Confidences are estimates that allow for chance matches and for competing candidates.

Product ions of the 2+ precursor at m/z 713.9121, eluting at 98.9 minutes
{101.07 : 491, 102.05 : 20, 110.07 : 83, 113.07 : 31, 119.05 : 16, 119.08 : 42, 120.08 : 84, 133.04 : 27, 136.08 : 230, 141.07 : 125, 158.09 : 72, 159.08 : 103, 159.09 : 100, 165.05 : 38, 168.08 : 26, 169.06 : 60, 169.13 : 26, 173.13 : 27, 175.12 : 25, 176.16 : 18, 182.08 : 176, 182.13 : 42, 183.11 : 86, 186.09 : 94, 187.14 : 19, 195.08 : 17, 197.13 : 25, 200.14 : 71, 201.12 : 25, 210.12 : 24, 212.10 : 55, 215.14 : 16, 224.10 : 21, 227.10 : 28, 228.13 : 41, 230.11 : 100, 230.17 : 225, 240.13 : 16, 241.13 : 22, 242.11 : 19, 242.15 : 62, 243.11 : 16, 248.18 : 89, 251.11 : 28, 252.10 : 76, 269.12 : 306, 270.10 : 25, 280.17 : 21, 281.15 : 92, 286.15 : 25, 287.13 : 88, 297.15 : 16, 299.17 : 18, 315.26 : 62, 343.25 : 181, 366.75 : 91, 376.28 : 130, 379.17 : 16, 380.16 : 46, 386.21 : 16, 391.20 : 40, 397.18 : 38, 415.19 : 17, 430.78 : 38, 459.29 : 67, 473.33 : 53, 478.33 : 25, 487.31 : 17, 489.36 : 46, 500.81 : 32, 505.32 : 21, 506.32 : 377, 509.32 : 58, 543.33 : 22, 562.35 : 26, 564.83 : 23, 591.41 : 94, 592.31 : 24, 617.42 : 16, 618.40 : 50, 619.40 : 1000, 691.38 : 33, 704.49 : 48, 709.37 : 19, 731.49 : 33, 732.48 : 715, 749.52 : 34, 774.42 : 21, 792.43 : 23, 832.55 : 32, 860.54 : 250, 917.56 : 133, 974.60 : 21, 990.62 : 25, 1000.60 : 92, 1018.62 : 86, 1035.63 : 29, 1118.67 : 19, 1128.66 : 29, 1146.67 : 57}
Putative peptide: [TMT6plex]-LYLIQGTQVY
Assignment confidence: 99%
Close rivals: -
PTMs: a TMT 6/10/11-plex tag on the N-terminus | Chemical formula: C65[13C]4H108N13[15N]O18 | Calculated monoisotopic mass: 1425.8071 Da | Explained intensity: 71% | Cleavages seen: 9 of 9 | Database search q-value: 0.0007 | Protein match: Hemopexin (HPX, Q3SZV7) | Species: Bos taurus | Measured neutral mass: 1425.810 Da
Peak identities: 101.07 = imm(Q), 136.08 = imm(Y), 141.07 = int GT-H2O, 158.09 = int QG-CO, 159.08 = int GT, 182.08 = y1, 186.09 = int QG, 200.14 = int QV-CO, 212.10 = int TQ-H2O, 228.13 = int QV, 230.11 = int TQ, 230.17 = cleaved tag, 242.15 = int IQ, 269.12 = int QGT-H2O, 281.15 = y2, 287.13 = int QGT, 299.17 = int IQG, 315.26 = a1, 343.25 = b1, 386.21 = int GTQV, 391.20 = y3-H2O, 415.19 = int QGTQ, 478.33 = a2, 506.32 = b2, 591.41 = a3, 619.40 = b3, 704.49 = a4, 732.48 = b4, 832.55 = a5, 860.54 = b5, 917.56 = b6, 990.62 = a7, 1000.60 = b7-H2O, 1018.62 = b7, 1128.66 = b8-H2O, 1146.67 = b8

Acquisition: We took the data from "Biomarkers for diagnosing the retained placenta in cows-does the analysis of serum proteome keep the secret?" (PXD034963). Source organism: Bos taurus. Sample conditions: material: serum; time: 12-24 h after calving; mixed groups: retained placenta and physiologic puerperium samples plus pooled internal standard. Enzymatic digestion was performed using trypsin. The instrument in this experiment was Q Exactive.